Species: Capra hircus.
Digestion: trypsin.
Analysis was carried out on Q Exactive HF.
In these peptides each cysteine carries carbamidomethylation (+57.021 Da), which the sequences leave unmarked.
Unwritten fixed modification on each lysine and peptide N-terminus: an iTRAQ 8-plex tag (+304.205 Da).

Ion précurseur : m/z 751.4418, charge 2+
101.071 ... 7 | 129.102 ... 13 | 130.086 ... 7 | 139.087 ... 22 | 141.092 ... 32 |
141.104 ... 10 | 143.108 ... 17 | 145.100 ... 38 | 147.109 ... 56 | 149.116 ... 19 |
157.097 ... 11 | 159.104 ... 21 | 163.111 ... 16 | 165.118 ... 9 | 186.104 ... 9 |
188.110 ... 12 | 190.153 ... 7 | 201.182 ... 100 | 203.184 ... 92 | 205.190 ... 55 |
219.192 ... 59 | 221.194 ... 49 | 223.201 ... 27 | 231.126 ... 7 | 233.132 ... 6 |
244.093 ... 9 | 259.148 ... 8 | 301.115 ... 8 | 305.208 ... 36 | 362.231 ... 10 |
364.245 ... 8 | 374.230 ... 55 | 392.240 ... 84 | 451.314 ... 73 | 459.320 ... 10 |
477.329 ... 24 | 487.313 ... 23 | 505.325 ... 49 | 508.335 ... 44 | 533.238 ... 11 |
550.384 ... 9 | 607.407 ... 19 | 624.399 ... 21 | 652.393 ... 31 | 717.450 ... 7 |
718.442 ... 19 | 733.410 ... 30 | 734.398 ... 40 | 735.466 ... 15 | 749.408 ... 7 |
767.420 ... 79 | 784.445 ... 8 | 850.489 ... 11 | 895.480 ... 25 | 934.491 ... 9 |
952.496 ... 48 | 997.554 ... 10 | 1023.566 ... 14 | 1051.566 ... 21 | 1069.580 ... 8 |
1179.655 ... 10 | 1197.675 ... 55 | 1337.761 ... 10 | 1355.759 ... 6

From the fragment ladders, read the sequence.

With a charge of 2+, the precursor at m/z 751.4418 amounts to 1500.869 Da as a neutral molecule.

y series, C-terminal residue first, counted from water plus a proton (19.018):
y1 451.314: +432.296 = K(+304.21)
y2 550.384: +99.070 = V
y3 607.407: +57.023 = G
y4 735.466: +128.059 = Q
y5 850.489: +115.023 = D
y6 997.554: +147.065 = F
MH+ exceeds the last y ion by 504.32, corresponding to maybe L/I + S, or T + V, after taking off the terminal +304.21; order not shown

Reading from the N-terminal end, the b series starts at a proton (1.007):
b1 392.240: +391.233 = S with the terminal +304.21
b2 505.325: +113.085 = L/I
b3 652.393: +147.068 = F
b4 767.420: +115.027 = D
b5 895.480: +128.060 = Q
b6 952.496: +57.016 = G
b7 1051.566: +99.070 = V
From: last b ion; to: whole peptide (MH+ - H2O); difference: 432.30 = K(+304.21)

The matching peptide is SLFDQGVK; 1500.876 Da is its calculated mass. These steps cannot tell L from I.

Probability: 0.99
Peak assignments:
101.071,immonium Q
301.115,int DQG
305.208,tag ion
364.245,a1
392.240,b1
451.314,y1
477.329,a2
487.313,b2-H2O
505.325,b2
550.384,y2
607.407,y3
624.399,a3
652.393,b3
717.450,y4-H2O
718.442,y4-NH3
735.466,y4
749.408,b4-H2O
767.420,b4
850.489,y5
895.480,b5
934.491,b6-H2O
952.496,b6
997.554,y6
1023.566,a7
1051.566,b7